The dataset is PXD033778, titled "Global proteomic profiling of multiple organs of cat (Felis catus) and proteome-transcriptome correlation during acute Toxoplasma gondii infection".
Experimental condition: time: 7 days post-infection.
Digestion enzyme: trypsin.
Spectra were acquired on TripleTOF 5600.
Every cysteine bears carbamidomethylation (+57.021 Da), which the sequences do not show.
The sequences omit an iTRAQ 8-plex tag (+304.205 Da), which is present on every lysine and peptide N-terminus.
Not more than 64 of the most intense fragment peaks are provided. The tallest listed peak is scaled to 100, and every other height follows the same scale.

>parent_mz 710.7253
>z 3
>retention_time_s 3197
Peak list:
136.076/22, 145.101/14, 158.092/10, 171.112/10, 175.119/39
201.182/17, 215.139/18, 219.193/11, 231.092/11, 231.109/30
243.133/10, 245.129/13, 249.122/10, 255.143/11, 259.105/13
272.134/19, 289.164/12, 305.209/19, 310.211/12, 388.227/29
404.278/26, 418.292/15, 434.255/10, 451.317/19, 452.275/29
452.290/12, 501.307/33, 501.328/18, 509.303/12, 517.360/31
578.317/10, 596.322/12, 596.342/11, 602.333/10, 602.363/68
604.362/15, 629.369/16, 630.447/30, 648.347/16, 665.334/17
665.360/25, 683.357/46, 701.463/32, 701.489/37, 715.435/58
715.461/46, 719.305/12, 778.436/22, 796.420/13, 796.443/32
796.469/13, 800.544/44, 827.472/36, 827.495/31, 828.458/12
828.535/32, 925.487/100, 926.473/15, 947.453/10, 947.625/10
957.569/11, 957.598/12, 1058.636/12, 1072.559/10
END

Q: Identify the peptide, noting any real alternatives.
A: FGSSLEFTELLTLVNR - 0.99

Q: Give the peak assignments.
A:
158.092,y_1-NH3
175.119,y_1
215.139,int LT
243.133,int LE
249.122,int FT
272.134,y_2-NH3
289.164,y_2
388.227,y_3
452.275,b_1
501.307,y_4
509.303,b_2
578.317,b_3-H2O
596.342,b_3
602.363,y_5
665.360,b_4-H2O
683.357,b_4
715.435,y_6
778.436,b_5-H2O
796.443,b_5
828.535,y_7
925.487,b_6
957.569,y_8
1058.636,y_9
1072.559,b_7

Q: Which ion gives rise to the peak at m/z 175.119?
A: Ion y_1 is the peak at m/z 175.119: the last residue (R), charge 1+.

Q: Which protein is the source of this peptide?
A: Caspase-6 (CASP6, A0ABI7Y3V9), residues 256 to 271.

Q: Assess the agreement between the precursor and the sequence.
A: theoretical_mz=710.7298; error=-6.3 ppm.